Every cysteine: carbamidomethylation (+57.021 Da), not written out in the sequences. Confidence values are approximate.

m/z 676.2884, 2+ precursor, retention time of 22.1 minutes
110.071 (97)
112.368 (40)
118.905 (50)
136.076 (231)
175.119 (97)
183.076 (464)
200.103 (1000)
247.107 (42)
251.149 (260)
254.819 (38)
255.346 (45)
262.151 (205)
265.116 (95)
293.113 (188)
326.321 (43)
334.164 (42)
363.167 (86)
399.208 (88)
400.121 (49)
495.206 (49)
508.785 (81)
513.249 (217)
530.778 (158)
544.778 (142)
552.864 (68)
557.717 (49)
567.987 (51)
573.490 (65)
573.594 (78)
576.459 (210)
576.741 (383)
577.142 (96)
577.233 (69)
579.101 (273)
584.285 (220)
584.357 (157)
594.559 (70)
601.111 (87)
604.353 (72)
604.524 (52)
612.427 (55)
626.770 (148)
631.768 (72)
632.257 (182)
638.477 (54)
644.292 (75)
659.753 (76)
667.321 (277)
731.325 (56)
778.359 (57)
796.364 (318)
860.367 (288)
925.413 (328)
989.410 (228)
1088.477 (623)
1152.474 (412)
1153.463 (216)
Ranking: {"AQYEEM(+15.99)ANHSR": "99%"}
Error: -0.0 ppm
Observed mass: 1350.562 Da
Order taken from the database: A1-Q2
Peak identities: 200.103 -> b(2); 1088.477 -> y(9)-CH4SO; 183.076 -> b(2)-NH3; 1152.474 -> y(9); 576.741 -> y(9)++; 925.413 -> y(8)-CH4SO; 796.364 -> y(7)-CH4SO; 860.367 -> y(7); 136.076 -> imm. Y; 989.410 -> y(8); 584.285 -> y(5); 513.249 -> y(4); 262.151 -> y(2); 293.113 -> int. YE; 632.257 -> y(10)-NH3++; 110.071 -> imm. H; 175.119 -> y(1); 265.116 -> int. YE-CO; 399.208 -> y(3); 363.167 -> b(3); 644.292 -> parent-CH4SO++; 631.768 -> y(10)-H2O++; 731.325 -> y(6); 495.206 -> y(8)++

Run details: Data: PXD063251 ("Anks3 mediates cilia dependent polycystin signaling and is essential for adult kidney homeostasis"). Material from Mus musculus was analysed. The sample: strain: Pkd1 flox/flox; Pax8rtTA; TetOCre; material: primary kidney cell culture; extract: anti-Anks3 immunoprecipitate, 75 kDa gel band. Cleavage enzyme: trypsin. Which instrument? Q Exactive Plus.